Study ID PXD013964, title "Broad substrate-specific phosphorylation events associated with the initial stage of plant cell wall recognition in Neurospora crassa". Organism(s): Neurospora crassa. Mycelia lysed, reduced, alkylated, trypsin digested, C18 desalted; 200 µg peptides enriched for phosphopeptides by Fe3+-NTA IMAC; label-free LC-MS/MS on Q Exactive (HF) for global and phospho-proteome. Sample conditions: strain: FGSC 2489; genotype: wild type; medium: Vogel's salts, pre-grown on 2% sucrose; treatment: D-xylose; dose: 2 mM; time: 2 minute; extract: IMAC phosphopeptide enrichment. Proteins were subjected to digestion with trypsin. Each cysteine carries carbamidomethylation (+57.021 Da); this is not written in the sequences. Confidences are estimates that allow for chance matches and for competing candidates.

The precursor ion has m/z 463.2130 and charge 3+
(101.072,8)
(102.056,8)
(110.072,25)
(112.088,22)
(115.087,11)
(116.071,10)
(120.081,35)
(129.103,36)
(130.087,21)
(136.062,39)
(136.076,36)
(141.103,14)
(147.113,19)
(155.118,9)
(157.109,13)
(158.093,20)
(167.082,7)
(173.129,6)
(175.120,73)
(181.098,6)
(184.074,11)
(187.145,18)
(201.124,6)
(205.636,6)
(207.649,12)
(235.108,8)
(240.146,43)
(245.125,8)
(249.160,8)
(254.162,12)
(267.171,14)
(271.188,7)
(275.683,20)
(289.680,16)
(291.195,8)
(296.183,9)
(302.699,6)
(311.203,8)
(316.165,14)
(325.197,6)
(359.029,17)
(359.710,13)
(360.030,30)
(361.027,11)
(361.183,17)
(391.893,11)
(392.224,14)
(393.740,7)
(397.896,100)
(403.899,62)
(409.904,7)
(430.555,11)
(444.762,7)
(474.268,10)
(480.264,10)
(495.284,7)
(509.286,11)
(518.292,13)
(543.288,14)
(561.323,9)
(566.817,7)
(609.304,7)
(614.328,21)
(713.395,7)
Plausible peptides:
* RRPS(ph)VAS(ph)LGER, 99%
Molecular formula: C50H92N20O22P2
Calculated monoisotopic mass: 1386.6170 Da
Error: +0.1 ppm
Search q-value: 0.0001
Source protein: Serine/threonine protein kinase (stk-46, V5IPB8)
Precursor neutral mass: 1386.617 Da
Explained peaks: {"E immonium": 102.06, "R-NH3 immonium": 112.09, "b2²⁺": 157.11, "y1-NH3": 158.09, "y1": 175.12, "y3²⁺": 181.10, "b3²⁺": 205.64, "b4-H3PO4²⁺": 240.15, "b5-H3PO4²⁺": 289.68, "b2-NH3": 296.18, "b6-H3PO4²⁺": 325.20, "y3": 361.18, "prec-H3PO4³⁺": 430.56, "y4": 474.27, "y5-H3PO4": 543.29, "y6-H3PO4": 614.33, "y7-H3PO4": 713.40}